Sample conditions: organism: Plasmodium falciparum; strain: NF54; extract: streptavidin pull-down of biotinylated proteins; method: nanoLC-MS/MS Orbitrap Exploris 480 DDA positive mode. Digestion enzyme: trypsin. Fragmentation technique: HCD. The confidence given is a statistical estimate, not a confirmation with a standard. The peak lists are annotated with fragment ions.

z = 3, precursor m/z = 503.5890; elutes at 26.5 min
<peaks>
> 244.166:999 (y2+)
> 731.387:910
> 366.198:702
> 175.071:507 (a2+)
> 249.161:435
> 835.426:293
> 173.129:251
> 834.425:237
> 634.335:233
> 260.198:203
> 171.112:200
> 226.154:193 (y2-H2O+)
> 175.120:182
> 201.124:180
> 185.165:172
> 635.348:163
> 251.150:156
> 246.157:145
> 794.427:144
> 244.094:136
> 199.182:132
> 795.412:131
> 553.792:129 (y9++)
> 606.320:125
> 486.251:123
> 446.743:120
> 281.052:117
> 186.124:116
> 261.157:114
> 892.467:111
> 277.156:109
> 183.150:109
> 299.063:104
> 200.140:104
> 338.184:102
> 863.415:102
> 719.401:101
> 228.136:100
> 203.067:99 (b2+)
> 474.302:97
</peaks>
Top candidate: DSSIHLNFDHVPK (90%)
Elemental formula: C67H101N19O21
Precursor error: +2.1 ppm
Matched intensity: 22%
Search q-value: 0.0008